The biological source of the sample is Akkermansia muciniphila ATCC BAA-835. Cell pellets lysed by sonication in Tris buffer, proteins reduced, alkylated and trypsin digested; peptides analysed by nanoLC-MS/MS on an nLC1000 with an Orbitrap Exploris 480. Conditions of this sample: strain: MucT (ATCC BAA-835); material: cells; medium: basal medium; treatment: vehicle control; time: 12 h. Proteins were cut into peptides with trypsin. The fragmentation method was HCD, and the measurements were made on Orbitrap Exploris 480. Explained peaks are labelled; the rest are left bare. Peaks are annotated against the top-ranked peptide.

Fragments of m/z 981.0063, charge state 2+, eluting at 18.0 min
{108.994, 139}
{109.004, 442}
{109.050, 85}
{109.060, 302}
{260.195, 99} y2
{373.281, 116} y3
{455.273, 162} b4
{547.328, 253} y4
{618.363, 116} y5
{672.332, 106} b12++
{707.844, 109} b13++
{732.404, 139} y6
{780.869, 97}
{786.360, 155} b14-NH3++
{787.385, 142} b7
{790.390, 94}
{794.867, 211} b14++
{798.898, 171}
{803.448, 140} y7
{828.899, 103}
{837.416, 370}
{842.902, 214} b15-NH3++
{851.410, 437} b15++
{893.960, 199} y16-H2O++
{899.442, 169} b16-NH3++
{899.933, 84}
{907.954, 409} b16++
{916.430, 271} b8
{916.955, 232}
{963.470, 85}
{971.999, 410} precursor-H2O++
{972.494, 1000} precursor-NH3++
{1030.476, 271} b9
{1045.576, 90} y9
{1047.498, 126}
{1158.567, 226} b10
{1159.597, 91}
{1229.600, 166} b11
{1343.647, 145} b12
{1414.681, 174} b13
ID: RGQISNMENKANAC[Propionamide]ILK
Conf.: 0.90
Alternative assignments: n/a
Elemental formula: C80H141N27O26S2; Monoisotopic mass: 1959.9982 Da; Precursor mass error: -0.1 ppm; Share of listed intensity explained: 71%; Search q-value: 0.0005; Taxon: Akkermansia muciniphila; Observed mass: 1959.998 Da; Residues whose order the peaks leave open: R1-I4, S5-M7